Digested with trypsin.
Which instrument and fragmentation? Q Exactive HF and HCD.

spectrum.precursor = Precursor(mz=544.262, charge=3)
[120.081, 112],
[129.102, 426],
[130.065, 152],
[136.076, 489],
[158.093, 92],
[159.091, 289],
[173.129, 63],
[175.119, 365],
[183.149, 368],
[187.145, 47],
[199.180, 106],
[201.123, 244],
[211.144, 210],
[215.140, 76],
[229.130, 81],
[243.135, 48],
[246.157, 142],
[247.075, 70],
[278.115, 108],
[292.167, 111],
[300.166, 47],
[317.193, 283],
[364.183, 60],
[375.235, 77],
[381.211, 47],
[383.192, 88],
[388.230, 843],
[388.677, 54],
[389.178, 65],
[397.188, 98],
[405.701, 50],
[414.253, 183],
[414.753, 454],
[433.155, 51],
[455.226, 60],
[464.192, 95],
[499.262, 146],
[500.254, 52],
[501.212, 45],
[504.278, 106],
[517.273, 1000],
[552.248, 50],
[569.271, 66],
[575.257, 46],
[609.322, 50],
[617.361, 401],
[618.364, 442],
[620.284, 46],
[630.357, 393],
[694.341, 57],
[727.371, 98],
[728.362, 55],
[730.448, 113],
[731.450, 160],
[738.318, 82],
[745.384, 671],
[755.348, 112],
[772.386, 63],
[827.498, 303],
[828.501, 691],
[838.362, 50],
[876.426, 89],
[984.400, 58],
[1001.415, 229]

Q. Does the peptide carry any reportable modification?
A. No modification to report.

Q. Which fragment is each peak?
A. 175.119 -> y1; 246.157 -> y2; 317.193 -> y3; 388.230 -> y4; 517.273 -> y5; 630.357 -> y6; 745.384 -> y7; 876.426 -> y8; 292.167 -> b2; 455.226 -> b3; 569.271 -> b4; 755.348 -> b5; 1001.415 -> b7; 501.212 -> b7++; 158.093 -> y1-NH3; 229.130 -> y2-NH3; 300.166 -> y3-NH3; 499.262 -> y5-H2O; 727.371 -> y7-H2O; 728.362 -> y7-NH3; 552.248 -> b4-NH3; 738.318 -> b5-NH3; 984.400 -> b7-NH3; 215.140 -> internal-IE-CO; 243.135 -> internal-IE; 247.075 -> internal-MD; 278.115 -> internal-YN; 433.155 -> internal-WMD; 464.192 -> internal-YNW; 136.076 -> imm. Y; 159.091 -> imm. W

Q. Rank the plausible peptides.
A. YKYNWMDIEAAAR, 98%

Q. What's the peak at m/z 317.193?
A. m/z 317.193 is identified as y3, representing the last 3 residues (AAR), charge 1+.

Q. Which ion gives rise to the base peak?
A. The signal at m/z 517.273 corresponds to y5, namely the last 5 residues (EAAAR), charge 1+.

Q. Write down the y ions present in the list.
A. y1, y2, y3, y4, y5, y6, y7 and y8.